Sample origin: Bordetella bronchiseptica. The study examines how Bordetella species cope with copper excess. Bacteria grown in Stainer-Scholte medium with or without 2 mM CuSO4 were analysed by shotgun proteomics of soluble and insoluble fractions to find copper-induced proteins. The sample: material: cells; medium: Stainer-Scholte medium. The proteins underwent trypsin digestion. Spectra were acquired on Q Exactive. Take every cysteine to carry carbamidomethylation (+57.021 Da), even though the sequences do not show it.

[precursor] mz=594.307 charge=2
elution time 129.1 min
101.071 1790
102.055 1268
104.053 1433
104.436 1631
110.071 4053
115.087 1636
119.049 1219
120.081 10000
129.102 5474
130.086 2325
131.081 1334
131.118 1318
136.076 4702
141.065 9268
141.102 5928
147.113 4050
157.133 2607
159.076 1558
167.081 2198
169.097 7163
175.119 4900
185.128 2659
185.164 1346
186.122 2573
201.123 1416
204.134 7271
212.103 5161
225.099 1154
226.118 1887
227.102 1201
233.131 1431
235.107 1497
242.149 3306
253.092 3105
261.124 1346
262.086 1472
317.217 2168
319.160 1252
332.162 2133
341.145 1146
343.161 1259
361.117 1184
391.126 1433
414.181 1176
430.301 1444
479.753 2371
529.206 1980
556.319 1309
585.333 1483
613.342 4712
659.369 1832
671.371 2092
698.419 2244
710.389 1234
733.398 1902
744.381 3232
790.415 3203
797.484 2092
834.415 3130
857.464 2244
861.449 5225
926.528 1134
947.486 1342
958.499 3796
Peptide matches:
* GTAPAMNDLLGK, high, 99%
Chemical formula: C50H86N14O17S
Theoretical neutral mass: 1186.6016 Da
From protein: Tripartite tricarboxylate transporter family receptor (L490_3794, A0ABR4RB56)
Position in protein: 186-197
Protein's organism: Bordetella bronchiseptica
Stretches of unproven order: G1-T2, N7-D8
Annotated peaks: imm M 104.053, y1-H2O+ 129.102, y1-NH3+ 130.086, a2+ 131.081, b2-H2O+ 141.065, y1+ 147.113, b2+ 159.076, y2-H2O+ 186.122, y2+ 204.134, b3-H2O+ 212.103, y3+ 317.217, int NDL 343.161, int MND 361.117, int PAMN 414.181, y4+ 430.301, y9++ 479.753, int PAMND 529.206, y6+ 659.369, y7+ 790.415, y8+ 861.449, y9+ 958.499